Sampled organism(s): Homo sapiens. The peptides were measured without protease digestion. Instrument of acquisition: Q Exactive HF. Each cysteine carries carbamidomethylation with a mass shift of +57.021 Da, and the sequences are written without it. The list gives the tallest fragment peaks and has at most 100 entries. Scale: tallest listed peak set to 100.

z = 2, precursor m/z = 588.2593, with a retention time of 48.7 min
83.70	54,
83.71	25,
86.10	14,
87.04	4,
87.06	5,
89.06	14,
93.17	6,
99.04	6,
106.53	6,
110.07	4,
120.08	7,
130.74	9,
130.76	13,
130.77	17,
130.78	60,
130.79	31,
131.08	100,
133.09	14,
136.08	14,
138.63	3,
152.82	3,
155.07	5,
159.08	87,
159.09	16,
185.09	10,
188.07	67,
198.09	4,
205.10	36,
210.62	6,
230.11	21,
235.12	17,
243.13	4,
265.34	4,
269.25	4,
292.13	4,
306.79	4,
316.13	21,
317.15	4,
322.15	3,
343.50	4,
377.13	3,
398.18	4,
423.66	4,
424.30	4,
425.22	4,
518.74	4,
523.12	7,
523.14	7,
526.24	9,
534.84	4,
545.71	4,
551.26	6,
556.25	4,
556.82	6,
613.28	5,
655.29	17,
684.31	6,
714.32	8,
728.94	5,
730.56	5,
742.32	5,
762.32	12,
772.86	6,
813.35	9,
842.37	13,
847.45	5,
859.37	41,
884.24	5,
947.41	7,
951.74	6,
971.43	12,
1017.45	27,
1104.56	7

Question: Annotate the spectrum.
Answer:
205.10: y1
762.32: y5
859.37: y6
1017.45: y8
159.08: b2
230.11: b3
317.15: b4
551.26: b6
714.32: b7
842.37: b8
971.43: b9
316.13: y2-H2O
131.08: a2
185.09: SP internal
235.12: PH internal
292.13: YQ internal
322.15: SPH internal
398.18: PHY internal
526.24: PHYQ internal
655.29: PHYQE internal
110.07: Imm-H
136.08: Imm-Y
159.09: Imm-W

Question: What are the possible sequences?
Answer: SAASPHYQEW
Chance of being right: 99%

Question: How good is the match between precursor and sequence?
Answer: Calc. m/z 588.2594, error -0.2 ppm.

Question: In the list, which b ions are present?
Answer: b2, b3, b4, b6, b7, b8 and b9.

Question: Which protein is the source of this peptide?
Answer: Sterile alpha motif domain-containing protein 1 (SAMD1, Q6SPF0), residues 25 to 34.

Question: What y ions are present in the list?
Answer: y1, y5, y6 and y8.